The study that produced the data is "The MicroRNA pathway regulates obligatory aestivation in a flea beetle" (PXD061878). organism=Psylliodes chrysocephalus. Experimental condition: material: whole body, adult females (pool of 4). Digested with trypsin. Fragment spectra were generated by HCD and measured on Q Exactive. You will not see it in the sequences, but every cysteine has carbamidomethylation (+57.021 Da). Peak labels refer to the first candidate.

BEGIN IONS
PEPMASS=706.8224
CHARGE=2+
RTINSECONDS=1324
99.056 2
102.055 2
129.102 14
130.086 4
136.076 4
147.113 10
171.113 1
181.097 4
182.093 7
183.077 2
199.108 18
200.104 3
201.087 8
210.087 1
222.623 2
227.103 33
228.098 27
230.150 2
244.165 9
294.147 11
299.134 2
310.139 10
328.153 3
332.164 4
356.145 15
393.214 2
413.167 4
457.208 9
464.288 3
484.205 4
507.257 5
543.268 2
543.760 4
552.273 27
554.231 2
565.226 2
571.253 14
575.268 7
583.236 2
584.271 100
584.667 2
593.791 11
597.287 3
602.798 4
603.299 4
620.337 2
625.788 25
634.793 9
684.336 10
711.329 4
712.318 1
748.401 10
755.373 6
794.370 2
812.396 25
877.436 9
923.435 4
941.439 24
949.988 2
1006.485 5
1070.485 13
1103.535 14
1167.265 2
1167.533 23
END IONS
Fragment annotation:
147.113	y1
294.147	y2
457.208	y3
571.253	y4
684.336	y5
755.373	y6
812.396	y7
941.439	y8
1070.485	y9
1167.533	y10
584.271	y10++
634.793	y11++
129.102	y1-H2O
130.086	y1-NH3
230.150	y2-CH4SO
393.214	y3-CH4SO
507.257	y4-CH4SO
554.231	y4-NH3
620.337	y5-CH4SO
748.401	y7-CH4SO
877.436	y8-CH4SO
923.435	y8-H2O
1006.485	y9-CH4SO
1103.535	y10-CH4SO
552.273	y10-CH4SO++
575.268	y10-H2O++
602.798	y11-CH4SO++
625.788	y11-H2O++
228.098	b3-H2O
583.236	b6-H2O
171.113	internal-TP-CO
181.097	internal-TP-H2O
199.108	internal-TP
227.103	internal-PE
310.139	internal-TPE-H2O
328.153	internal-TPE
356.145	internal-PEE
413.167	internal-PEEG
484.205	internal-PEEGA
597.287	internal-PEEGAL
102.055	E immonium
136.076	Y immonium
603.299	y11-CH4SO++ 13C
Peptide matches:
1. GSTPEEGALNYM(ox)K: 99%
Modified residues: oxidation on M12
Molecular formula: C59H93N15O23S
Calculated monoisotopic mass: 1411.6289 Da
Error: +0.9 ppm
Matched intensity: 88%
Bonds covered: 11 of 12
Protein's organism: Psylliodes chrysocephalus
Neutral mass: 1411.630 Da
Order not fixed by the main ion series: G1-S2